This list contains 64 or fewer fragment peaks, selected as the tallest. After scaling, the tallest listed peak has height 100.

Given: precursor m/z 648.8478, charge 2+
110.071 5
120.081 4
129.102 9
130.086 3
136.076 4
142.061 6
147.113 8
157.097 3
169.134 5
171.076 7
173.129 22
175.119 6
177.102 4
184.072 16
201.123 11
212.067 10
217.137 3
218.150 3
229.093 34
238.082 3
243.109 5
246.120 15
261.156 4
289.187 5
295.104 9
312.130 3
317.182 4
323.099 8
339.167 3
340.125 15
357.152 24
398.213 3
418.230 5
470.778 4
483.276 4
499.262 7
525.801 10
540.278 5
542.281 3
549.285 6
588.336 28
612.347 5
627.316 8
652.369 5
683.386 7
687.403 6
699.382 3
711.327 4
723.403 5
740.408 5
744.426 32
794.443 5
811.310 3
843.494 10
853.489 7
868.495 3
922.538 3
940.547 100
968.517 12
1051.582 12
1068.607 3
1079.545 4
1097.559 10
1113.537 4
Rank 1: (+57.02)-GNQPVGVGLEAAK
Estimated confidence: 65%
Could also be: none found
Observed mass: 1295.681 Da
Annotation:
y1 147.113
y2 218.150
y3 289.187
y4 418.230
y6 588.336
y7 687.403
y8 744.426
y9 843.494
y10 940.547
y10²⁺ 470.778
y11 1068.607
b2 229.093
b3 357.152
b11 1079.545
y1-H2O 129.102
y1-NH3 130.086
y2-NH3 201.123
y10-H2O 922.538
y11-NH3 1051.582
y11-H2O²⁺ 525.801
b2-NH3 212.067
b3-NH3 340.125
int. VG 157.097
int. NQ 243.109

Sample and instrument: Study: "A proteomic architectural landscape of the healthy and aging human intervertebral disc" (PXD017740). The sample was sourced from Homo sapiens. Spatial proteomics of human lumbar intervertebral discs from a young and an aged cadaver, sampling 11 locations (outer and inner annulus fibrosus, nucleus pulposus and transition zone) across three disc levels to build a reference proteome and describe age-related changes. Protein digestion was performed with trypsin. Note that the data were acquired on Orbitrap Fusion Lumos with HCD fragmentation.